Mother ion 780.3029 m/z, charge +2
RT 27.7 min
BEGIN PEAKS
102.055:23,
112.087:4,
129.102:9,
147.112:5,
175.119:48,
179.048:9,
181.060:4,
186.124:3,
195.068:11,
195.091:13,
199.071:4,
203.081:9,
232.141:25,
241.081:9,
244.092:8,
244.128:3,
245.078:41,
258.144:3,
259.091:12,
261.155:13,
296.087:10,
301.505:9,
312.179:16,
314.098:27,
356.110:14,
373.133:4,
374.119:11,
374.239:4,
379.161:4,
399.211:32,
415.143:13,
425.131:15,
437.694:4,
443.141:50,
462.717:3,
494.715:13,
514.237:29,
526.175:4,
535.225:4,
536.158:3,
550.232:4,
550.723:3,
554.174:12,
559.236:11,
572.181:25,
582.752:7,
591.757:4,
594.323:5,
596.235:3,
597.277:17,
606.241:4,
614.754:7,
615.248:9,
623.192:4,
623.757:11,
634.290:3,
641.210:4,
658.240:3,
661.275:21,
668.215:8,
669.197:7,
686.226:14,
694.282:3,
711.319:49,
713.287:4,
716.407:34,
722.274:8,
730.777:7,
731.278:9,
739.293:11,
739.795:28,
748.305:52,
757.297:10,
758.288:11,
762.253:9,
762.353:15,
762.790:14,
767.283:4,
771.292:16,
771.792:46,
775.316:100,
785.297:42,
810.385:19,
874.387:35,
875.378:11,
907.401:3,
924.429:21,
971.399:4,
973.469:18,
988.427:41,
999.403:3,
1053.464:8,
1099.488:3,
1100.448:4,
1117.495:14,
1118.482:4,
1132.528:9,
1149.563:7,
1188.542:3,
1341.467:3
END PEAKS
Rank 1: (-17.03)-QSDEENVNM(+15.99)DSHR (firm)
Error: -2.7 ppm
Cleavages seen: 11 of 12
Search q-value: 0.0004
Protein: CD99 molecule (chicken D blood group) (CD99, A0A8V0XC28)
Precursor neutral mass: 1558.591 Da
Residues the ladder does not order: Q1-S2
Annotation: y6 at 775.316; prec-64^2+ at 748.305; b4 at 443.141; y6-64 at 711.319; y1 at 175.119; prec-17^2+ at 771.792; b7 at 785.297; internal-DE at 245.078; y8 at 988.427; y7 at 874.387; y3 at 399.211; y4 at 514.237; b3 at 314.098; b5 at 572.181; E immonium at 102.055; y5 at 661.275; y8-64 at 924.429; y7-64 at 810.385; y5-64 at 597.277; prec-18^2+ at 771.292; y2 at 312.179; b4-18 at 425.131; b6 at 686.226; internal-DEE-18 at 356.110; a4 at 415.143; y8^2+ at 494.715; internal-EE at 259.091; b5-18 at 554.174; y6-17 at 758.288; y10^2+ at 623.757; y9^2+ at 559.236; internal-DEE at 374.119; y6-18 at 757.297; b3-18 at 296.087; y10-17^2+ at 615.248; internal-EE-18 at 241.081; internal-EN at 244.092; y9-64 at 1053.464; b6-18 at 668.215; y10-18^2+ at 614.754; b6-17 at 669.197; y8-17 at 971.399; y9-18^2+ at 550.232; y9-17 at 1100.448; b2 at 199.071; b7-18 at 767.283; y10-64^2+ at 591.757; y6-18^2+ at 379.161; internal-EEN at 373.133; b2-18 at 181.060; R-17 immonium at 112.087; y7^2+ at 437.694; y9-17^2+ at 550.723; y8-64^2+ at 462.717

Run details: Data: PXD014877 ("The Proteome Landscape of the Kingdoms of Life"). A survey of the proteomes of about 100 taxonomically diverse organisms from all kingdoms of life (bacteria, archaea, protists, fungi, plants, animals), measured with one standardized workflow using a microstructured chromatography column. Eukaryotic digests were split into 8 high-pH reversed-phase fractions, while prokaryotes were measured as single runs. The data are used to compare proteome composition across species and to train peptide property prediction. Digestion protease: trypsin. Spectra from Q Exactive, fragmentation method HCD.